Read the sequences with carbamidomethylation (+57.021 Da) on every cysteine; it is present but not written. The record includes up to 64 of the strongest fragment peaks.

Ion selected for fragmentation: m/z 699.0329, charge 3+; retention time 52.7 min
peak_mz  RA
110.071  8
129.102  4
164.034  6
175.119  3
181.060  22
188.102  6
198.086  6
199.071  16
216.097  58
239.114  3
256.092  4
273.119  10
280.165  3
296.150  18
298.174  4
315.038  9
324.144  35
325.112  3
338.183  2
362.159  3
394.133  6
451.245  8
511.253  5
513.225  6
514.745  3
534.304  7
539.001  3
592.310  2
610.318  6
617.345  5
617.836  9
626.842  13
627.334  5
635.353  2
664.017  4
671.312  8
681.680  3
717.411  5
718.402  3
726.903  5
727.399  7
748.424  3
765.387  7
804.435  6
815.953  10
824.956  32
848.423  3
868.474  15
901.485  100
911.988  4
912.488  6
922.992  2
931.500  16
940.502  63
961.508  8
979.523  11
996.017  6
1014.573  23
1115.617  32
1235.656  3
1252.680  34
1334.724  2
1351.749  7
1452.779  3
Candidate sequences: {"SQGSSPVTVHTLPSGPQLFR": "99%"}
PTMs: none
Intensity explained: 75%
Cleavages seen: 13 of 19
Species: Homo sapiens
Measured neutral mass: 2094.077 Da
Order taken from the database: S1-Q2, P6-V7, G15-F19
Peak assignments: {"H immonium": 110.071, "y1": 175.119, "a2": 188.102, "b2-H2O": 198.086, "b2-NH3": 199.071, "b2": 216.097, "int HT": 239.114, "b3-NH3": 256.092, "b3": 273.119, "int PVT-H2O": 280.165, "int PVT": 298.174, "int TVH": 338.183, "y8++": 451.245, "int PVTVH": 534.304, "y11-H2O++": 617.836, "y11++": 626.842, "y18+++": 627.334, "int PVTVHT": 635.353, "y6": 717.411, "y13++": 726.903, "y13++ M+1": 727.399, "y7": 804.435, "y15-H2O++": 815.953, "y15++": 824.956, "y16++": 868.474, "y8": 901.485, "y17++": 911.988, "y17++ M+1": 912.488, "y18-H2O++": 931.500, "y18++": 940.502, "y19-NH3++": 996.017, "y9": 1014.573, "y10": 1115.617, "y11-NH3": 1235.656, "y11": 1252.680, "y12-NH3": 1334.724, "y12": 1351.749, "y13": 1452.779}

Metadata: Sampled organism(s): Homo sapiens. These are HCD spectra.